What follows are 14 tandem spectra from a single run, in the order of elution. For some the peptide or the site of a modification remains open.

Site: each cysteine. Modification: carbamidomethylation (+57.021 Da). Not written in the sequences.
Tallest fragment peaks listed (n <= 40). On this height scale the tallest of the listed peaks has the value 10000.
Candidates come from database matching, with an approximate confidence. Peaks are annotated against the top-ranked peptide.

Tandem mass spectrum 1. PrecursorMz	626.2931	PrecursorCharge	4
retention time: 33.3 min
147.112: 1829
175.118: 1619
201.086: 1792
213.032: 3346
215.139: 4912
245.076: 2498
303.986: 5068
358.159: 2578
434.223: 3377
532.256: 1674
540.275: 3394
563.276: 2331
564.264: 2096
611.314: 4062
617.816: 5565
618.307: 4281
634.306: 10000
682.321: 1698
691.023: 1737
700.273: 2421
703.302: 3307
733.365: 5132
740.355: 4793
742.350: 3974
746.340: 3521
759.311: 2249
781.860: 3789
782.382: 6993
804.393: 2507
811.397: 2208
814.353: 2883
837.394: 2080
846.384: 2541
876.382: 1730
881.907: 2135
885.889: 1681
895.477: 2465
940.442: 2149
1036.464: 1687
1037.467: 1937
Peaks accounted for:
147.112  y1
434.223  y4
563.276  y5
634.306  y6
733.365  y7
746.340  y14 2+
781.860  y15 2+
846.384  y16 2+
881.907  y17 2+
540.275  b6
611.314  b7
740.355  b8
811.397  b9
940.442  b10
814.353  b16 2+
837.394  y16-H2O 2+
876.382  b18-H2O 2+
201.086  internal AE
245.076  internal N[Deamidated]E
Peptide candidates:
* KGDAPAAEAEAN[Deamidated]EKDEAAVAEGTEK (90%)
Formula: C102H164N28O45
Theoretical neutral mass: 2501.1405 Da
Species: Bos taurus

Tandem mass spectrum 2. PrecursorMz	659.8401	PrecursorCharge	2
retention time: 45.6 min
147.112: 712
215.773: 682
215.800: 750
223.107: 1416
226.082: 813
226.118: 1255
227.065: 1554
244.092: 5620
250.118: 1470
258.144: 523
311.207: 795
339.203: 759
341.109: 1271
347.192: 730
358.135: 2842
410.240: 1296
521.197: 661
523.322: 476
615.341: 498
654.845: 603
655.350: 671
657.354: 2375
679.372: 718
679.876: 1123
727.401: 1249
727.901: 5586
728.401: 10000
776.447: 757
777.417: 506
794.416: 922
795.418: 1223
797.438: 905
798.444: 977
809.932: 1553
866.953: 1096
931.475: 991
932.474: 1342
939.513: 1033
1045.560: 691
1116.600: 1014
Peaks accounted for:
147.112  y1
776.447  y7
939.513  y8
258.144  y2-NH3
223.107  a2
Peptide candidates:
* SYQYTTSVLQK with an M+1 precursor (70%)

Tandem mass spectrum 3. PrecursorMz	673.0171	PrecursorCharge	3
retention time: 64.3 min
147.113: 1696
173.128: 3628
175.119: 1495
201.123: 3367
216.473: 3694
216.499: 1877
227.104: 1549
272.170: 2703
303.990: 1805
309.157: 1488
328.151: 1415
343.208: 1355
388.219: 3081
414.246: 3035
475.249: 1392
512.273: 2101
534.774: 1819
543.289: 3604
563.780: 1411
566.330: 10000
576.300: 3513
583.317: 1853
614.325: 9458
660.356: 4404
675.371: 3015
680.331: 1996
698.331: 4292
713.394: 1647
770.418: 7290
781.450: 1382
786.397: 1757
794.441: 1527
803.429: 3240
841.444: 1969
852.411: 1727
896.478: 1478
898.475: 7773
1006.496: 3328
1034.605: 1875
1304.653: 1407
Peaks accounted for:
175.119  y1
272.170  y2
343.208  y3
414.246  y4
543.289  y5
614.325  y6
713.394  y7
770.418  y8
841.444  y9
898.475  y10
583.317  y13 2+
660.356  y15 2+
227.104  b2
328.151  b3
512.273  b5
698.331  b7
852.411  b9
1006.496  b11
1304.653  b15
680.331  b7-H2O
309.157  internal PGPG
Peptide candidates:
* PETLAGEPGPGLGAGVAEAAPR (99%)
Formula: C87H141N25O30
Theoretical neutral mass: 2016.0276 Da
Species: Bos taurus

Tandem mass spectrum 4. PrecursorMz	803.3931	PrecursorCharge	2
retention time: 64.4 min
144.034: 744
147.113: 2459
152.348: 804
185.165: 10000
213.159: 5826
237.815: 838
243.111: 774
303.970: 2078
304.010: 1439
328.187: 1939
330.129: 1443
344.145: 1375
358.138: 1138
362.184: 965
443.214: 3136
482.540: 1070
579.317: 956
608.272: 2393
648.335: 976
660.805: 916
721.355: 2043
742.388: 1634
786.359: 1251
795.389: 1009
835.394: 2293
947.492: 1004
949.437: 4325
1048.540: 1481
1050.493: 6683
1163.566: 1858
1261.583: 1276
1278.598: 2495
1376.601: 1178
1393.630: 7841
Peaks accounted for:
147.113  y1
608.272  y5
721.355  y6
835.394  y7
949.437  y8
1050.493  y9
1163.566  y10
1278.598  y11
1393.630  y12
213.159  b2
328.187  b3
443.214  b4
1261.583  y11-NH3
1376.601  y12-NH3
185.165  a2
330.129  internal VDD
344.145  internal DDL
Peptide candidates:
* IVDDLTNNLCN[Deamidated]SVK (95%)
Formula: C66H112N18O26S
Theoretical neutral mass: 1604.7716 Da
Species: Bos taurus

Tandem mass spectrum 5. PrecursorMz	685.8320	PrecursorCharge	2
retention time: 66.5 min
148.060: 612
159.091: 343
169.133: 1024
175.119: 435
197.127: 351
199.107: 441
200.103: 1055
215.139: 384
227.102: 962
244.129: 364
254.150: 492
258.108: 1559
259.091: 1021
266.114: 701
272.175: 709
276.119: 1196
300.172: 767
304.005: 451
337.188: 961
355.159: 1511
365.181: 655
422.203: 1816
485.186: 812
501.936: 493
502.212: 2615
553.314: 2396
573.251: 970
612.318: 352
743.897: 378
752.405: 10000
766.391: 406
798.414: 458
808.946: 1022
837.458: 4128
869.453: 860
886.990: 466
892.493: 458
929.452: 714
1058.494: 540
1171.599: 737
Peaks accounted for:
148.060  y1
276.119  y2
502.212  y4
573.251  y5
300.172  b2
798.414  b7
869.453  b8
258.108  y2-H2O
259.091  y2-NH3
485.186  y4-NH3
272.175  a2
355.159  internal PEQ
159.091  immonium W
Peptide candidates:
* WLVQAAEAPEQE (85%)
Formula: C61H91N15O21
Theoretical neutral mass: 1369.6514 Da
Species: Bos taurus

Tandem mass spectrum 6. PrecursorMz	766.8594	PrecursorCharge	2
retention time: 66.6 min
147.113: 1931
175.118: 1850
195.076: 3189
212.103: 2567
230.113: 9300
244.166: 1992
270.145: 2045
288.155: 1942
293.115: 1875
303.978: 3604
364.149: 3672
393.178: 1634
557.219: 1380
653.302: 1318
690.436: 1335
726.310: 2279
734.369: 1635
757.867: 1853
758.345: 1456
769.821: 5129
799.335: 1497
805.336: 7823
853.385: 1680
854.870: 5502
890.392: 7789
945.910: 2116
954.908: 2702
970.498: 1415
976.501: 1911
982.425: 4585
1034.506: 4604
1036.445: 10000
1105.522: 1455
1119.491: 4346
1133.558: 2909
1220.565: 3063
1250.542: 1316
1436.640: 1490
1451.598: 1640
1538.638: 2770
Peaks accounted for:
147.113  y1
734.369  y6
976.501  y8
1220.565  y10
557.219  b5
799.335  b7
757.867  precursor-H2O 2+
758.345  precursor-NH3 2+
Peptide candidates:
* PSQDEELMEVVEK (60%)

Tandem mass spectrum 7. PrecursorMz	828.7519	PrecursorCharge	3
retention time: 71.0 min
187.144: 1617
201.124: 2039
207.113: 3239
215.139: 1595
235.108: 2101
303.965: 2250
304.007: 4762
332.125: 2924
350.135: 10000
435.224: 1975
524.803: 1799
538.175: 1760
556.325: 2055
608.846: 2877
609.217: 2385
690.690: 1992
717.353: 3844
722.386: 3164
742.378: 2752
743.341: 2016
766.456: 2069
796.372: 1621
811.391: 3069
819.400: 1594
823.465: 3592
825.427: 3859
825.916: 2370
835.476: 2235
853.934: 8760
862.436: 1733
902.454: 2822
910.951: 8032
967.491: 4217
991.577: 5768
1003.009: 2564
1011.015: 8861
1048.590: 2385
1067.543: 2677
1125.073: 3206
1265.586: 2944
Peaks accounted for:
722.386  y6
835.476  y7
825.427  y14 2+
853.934  y15 2+
910.951  y16 2+
967.491  y17 2+
1011.015  y18 2+
1067.543  y19 2+
1125.073  y20 2+
235.108  b2
350.135  b3
902.454  y16-NH3 2+
332.125  b3-H2O
207.113  a2
201.124  internal LS
Peptide candidates:
* FSDLSLNGPQDHSHLLYSTVPR with an M+1 precursor (90%)
Formula: C110H167N31O35
Theoretical neutral mass: 2482.2241 Da
Species: Bos taurus

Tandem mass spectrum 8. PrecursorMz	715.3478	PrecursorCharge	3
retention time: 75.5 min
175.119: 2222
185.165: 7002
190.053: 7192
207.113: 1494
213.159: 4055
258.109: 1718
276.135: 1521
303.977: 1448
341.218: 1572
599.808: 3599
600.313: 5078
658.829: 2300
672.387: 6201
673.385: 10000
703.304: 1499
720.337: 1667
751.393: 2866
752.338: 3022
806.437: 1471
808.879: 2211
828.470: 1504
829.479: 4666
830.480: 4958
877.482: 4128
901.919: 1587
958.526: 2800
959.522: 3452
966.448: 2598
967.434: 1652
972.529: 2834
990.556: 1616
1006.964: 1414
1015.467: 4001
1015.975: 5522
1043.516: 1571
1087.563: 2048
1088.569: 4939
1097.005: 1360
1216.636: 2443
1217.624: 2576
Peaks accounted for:
175.119  y1
752.338  y13 2+
808.879  y14 2+
901.919  y15 2+
966.448  y16 2+
1015.975  y17 2+
213.159  b2
720.337  y13-CH4SO 2+
1006.964  y17-H2O 2+
185.165  a2
Peptide candidates:
* LVEWIVM[Oxidation]Q[Deamidated]CGPDVGRPDR (65%)
* LVEWIVMQ[Deamidated]CGP[Oxidation]DVGRPDR (5%)
* LVEWIVMQ[Deamidated]CGPDVGRP[Oxidation]DR (5%)
The fragments leave the site open.

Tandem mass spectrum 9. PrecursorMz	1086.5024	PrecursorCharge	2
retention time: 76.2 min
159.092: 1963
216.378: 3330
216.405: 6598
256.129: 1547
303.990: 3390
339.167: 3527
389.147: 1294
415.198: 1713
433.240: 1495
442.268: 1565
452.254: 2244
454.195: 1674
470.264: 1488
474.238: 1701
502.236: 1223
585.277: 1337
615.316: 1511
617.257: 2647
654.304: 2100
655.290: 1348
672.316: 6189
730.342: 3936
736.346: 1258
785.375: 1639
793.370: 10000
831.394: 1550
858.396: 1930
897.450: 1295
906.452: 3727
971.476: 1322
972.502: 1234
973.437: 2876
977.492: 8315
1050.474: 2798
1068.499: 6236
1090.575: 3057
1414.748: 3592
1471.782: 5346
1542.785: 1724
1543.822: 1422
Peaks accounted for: -
Peptide candidates: no confident match

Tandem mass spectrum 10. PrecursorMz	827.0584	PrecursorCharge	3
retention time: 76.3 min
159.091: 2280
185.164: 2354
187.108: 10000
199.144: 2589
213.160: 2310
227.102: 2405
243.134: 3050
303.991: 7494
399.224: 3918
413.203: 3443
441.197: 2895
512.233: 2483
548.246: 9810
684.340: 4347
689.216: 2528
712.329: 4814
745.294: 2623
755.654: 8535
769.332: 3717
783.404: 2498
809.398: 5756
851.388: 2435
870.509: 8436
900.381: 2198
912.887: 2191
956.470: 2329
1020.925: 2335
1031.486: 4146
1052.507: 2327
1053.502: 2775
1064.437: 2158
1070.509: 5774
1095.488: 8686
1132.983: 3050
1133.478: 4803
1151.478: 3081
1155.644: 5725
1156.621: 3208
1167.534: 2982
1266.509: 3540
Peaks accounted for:
851.388  y7
1095.488  y9
548.246  y9 2+
809.398  b8
956.470  b9
1070.509  b10
1031.486  y9-CH4SO
1052.507  b10-H2O
1053.502  b10-NH3
Peptide candidates:
* LPVGTDPEFNLEAPM[Oxidation]CTNTEVK with an M+1 precursor (50%)
* LPVGTDPEFNLEAP[Oxidation]MCTNTEVK with an M+1 precursor (5%)
The fragments leave the site open.

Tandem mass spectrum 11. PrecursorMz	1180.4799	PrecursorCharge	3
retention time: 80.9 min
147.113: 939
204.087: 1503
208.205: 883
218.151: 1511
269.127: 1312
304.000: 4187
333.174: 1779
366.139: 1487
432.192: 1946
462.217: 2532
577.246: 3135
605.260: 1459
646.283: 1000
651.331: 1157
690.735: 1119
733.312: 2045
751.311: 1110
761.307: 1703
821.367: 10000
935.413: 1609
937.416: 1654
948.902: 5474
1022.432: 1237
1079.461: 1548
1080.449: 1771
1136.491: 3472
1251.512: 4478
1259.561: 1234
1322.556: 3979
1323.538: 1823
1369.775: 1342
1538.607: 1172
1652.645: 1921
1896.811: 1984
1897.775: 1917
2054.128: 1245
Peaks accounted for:
147.113  y1
218.151  y2
333.174  y3
462.217  y4
577.246  y5
821.367  y7
935.413  y8
1022.432  y9
1079.461  y10
1136.491  y11
1251.512  y12
1322.556  y13
1538.607  y15
1652.645  y17
1896.811  y19
948.902  y19 2+
937.416  b8
761.307  y15-NH3 2+
269.127  b3-H2O
432.192  b4-H2O
605.260  b6-NH3
733.312  b7-H2O
Peptide candidates:
* GQTYATEWSDDESGNPFGGSEAN[Deamidated]GGSNPFDEDAK with an M+2 precursor (90%)
Formula: C148H205N39O63
Theoretical neutral mass: 3536.4036 Da
Species: Bos taurus

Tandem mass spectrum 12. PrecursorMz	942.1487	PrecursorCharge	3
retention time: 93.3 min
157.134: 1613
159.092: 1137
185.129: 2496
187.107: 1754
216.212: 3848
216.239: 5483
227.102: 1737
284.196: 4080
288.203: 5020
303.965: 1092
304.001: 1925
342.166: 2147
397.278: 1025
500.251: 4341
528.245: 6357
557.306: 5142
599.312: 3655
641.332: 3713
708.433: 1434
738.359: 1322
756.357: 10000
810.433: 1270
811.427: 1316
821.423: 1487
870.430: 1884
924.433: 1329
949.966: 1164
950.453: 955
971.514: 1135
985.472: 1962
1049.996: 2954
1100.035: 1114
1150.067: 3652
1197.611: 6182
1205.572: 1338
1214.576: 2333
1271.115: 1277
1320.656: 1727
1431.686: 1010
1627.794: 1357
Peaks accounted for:
288.203  y2
557.306  y5
971.514  y9
1197.611  y11
599.312  y11 2+
949.966  y18 2+
985.472  y19 2+
1049.996  y20 2+
1150.067  y22 2+
1214.576  y23 2+
1271.115  y24 2+
1320.656  y25 2+
185.129  b2
284.196  b3
397.278  b4
1431.686  b14
1627.794  b16
1205.572  y23-H2O 2+
708.433  b7-H2O
157.134  a2
227.102  internal EP
Peptide candidates:
* AIVLETVEAEEPAGPVPETEALPGDLR with a sodium ion in place of a proton (+21.982 Da); the site is not settled (40%)

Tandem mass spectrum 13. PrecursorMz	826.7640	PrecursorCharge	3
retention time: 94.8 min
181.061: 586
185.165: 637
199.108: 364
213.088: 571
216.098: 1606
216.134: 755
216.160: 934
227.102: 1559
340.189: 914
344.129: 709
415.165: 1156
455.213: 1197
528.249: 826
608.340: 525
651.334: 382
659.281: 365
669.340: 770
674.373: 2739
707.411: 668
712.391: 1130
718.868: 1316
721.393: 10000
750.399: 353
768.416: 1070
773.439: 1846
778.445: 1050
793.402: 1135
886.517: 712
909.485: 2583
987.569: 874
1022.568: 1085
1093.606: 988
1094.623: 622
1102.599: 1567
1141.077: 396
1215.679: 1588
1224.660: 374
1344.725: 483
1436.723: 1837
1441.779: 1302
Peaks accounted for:
1141.077  y20 2+
793.402  y21 3+
Peptide candidates:
* VPGDQTSATIRELEPGVEYFIR with an M+1 precursor (55%)

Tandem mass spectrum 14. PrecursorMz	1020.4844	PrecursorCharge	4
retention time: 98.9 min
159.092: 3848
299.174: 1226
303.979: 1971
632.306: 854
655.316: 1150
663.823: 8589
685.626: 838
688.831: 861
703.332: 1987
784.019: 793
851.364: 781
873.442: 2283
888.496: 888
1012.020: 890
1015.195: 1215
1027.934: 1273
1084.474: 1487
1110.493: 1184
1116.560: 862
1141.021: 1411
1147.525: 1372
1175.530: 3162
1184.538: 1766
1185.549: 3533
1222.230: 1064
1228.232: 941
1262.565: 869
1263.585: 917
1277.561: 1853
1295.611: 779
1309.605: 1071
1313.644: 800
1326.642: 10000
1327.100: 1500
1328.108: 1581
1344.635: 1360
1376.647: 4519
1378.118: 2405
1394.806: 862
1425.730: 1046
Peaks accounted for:
632.306  y5
703.332  y6
873.442  y8
1326.642  y12
663.823  y12 2+
1425.730  y13
1027.934  b17 2+
685.626  b17 3+
1084.474  b18 2+
1141.021  b19 2+
1184.538  b20 2+
1277.561  b21 2+
1327.100  b22 2+
1376.647  b23 2+
1309.605  y12-NH3
655.316  y12-NH3 2+
1175.530  b20-H2O 2+
299.174  internal QGI
159.092  immonium W
Peptide candidates:
* FM[Oxidation]NDYDRDADGRLDPQELLSWVVPNNQGIAQEEAR with an M+1 precursor (70%)
* FMNDYDRDADGRLDP[Oxidation]QELLSWVVPNNQGIAQEEAR with an M+1 precursor (20%)
The fragments leave the site open.
Species: Bos taurus

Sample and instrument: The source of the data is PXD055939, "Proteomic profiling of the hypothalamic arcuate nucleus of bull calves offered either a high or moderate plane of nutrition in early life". organism=Bos taurus. Proteins were subjected to digestion with trypsin. Spectra were acquired by HCD fragmentation; the instrument was Q Exactive HF.